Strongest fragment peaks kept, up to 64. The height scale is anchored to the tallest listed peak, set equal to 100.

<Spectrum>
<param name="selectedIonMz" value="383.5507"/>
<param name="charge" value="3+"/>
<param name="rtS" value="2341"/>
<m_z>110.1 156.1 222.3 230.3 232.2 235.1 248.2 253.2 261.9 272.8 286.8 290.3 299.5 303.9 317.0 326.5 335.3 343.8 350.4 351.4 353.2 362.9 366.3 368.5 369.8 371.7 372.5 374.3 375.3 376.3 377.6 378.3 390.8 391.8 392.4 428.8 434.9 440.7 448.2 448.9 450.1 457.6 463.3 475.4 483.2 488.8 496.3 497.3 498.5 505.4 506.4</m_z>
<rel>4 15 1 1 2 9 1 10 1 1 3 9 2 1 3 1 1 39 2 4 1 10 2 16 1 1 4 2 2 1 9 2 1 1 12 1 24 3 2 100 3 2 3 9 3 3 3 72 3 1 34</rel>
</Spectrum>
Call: [TMT6plex]-GRENPLPH
Confidence: 0.99
PTMs: a TMT 6/10/11-plex tag on the N-terminus; Molecular formula: C47[13C]4H82N15[15N]O14; Share of listed intensity explained: 62%; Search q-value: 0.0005; From protein: RING-type domain-containing protein (PAPYR_6404, A0ABQ8UFE7); Residues: 675-682; Organism: Paratrimastix pyriformis; Order not fixed by the main ion series: G1-N4
Assignments:
  156.1 y1 +H
  253.2 y2 +P
  366.3 y3 +L
  463.3 y4 +P
  343.8 b4^2
  392.4 b5^2 +P
  448.9 b6^2 +L
  497.3 b7^2 +P
  235.1 y2-18
  377.6 parent-18^3
  110.1 immonium H

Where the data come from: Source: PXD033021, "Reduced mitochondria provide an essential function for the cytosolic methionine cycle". Sampled organism(s): Paratrimastix pyriformis. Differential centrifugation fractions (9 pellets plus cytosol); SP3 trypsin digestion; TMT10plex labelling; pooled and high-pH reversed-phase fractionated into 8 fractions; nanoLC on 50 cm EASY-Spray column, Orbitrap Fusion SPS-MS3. Recorded for this sample: material: cells; tmt channels: differential centrifugation subcellular fractions (LOPIT). For digestion, trypsin was used. Instrument used: Orbitrap Fusion. Fragmentation used: CID. The fragment scans are low resolution (about ±0.5 m/z).